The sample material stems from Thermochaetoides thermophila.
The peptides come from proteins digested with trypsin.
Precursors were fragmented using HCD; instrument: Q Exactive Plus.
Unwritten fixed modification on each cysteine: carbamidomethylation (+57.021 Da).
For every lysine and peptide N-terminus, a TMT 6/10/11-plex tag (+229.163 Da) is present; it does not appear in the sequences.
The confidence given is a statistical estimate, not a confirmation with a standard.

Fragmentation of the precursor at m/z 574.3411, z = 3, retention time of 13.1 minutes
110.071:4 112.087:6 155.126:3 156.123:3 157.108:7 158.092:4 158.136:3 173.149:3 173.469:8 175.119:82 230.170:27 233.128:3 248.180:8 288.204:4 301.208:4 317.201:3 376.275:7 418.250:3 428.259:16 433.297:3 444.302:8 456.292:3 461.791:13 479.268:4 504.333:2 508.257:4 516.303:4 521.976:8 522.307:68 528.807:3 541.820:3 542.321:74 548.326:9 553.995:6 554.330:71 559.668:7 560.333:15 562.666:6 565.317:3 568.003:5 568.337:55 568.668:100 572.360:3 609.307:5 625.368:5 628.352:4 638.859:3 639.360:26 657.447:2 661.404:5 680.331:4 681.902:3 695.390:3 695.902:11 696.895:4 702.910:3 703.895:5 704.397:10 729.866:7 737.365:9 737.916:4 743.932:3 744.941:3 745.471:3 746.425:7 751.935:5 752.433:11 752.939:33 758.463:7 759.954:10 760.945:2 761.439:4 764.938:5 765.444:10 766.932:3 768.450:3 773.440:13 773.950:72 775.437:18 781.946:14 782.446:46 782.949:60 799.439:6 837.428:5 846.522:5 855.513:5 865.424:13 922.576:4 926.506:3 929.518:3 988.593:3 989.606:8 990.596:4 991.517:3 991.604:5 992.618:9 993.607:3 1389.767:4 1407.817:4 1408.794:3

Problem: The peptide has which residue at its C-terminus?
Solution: The residue is arginine (R).

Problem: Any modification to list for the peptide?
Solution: The answer is no.

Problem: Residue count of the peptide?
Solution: 10 residues long.

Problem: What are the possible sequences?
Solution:
1) STFKPEELRR, probability 0.98

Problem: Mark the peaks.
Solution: imm R-17 (112.087) | y1-18 (157.108) | y1-17 (158.092) | y1 (175.119) | whole tag (230.170) | b1 (317.201) | b2 (418.250) | y3 (444.302) | b4^2 (461.791) | b3 (565.317) | precursor-18^3 (568.337) | precursor-17^3 (568.668) | b7^2 (639.360) | b8^2 (695.902) | y9^2 (702.910) | b9-17^2 (765.444) | b9^2 (773.950) | y6 (799.439) | b4 (922.576)

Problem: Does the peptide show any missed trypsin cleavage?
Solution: Yes, 1: after R9.

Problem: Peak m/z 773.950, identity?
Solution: Ion b9^2 is the peak at m/z 773.950: the first 9 residues (STFKPEELR), charge 2+.

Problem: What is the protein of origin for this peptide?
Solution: Importin subunit alpha (CTHT_0052900, G0SDT2, Chaetomium thermophilum), residues 18 to 27.